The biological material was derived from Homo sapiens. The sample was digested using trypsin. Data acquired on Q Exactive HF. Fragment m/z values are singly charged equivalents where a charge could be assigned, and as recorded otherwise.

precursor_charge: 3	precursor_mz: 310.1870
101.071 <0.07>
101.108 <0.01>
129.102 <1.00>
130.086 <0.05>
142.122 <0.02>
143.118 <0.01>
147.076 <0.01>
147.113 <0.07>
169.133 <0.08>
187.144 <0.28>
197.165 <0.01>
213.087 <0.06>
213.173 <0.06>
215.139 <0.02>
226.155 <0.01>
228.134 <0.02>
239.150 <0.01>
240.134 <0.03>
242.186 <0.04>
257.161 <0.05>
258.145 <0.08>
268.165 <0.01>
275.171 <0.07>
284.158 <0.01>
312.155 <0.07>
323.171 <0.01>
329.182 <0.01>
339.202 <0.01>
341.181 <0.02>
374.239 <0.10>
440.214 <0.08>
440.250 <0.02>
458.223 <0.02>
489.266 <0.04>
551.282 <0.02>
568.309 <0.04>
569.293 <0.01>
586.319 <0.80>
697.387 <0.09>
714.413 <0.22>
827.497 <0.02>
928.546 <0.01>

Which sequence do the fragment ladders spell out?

For precursor m/z 310.1870 and charge 3+: neutral mass 927.539 Da.

y series read C-terminus first; origin at water plus a proton (19.018):
y1 147.113: +128.095 = K
y2 275.171: +128.058 = Q
y3 374.239: +99.068 = V
y4 489.266: +115.027 = D
y5 586.319: +97.053 = P
y6 714.413: +128.094 = K
y7 827.497: +113.084 = L/I
Spacing between the final y ion and MH+: 101.05 = T

The assignment is TIKPDVQK, and calculation gives its mass as 927.539 Da. The steps do not tell L from I, so the letters chosen there are not shown by the ladders.

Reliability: near certain
Peak annotations: imm. Q at 101.071; imm. K at 101.108; y1-H2O at 129.102; y1-NH3 at 130.086; y1 at 147.113; a2 at 187.144; internal PD at 213.087; b2 at 215.139; internal KP at 226.155; internal VQ at 228.134; internal IK at 242.186; y2-H2O at 257.161; y2-NH3 at 258.145; y2 at 275.171; internal PDV at 312.155; internal KPD at 341.181; y3 at 374.239; internal PDVQ at 440.214; internal KPDV at 440.250; y4 at 489.266; y5-H2O at 568.309; y5-NH3 at 569.293; y5 at 586.319; y6-NH3 at 697.387; y6 at 714.413; y7 at 827.497; precursor at 928.546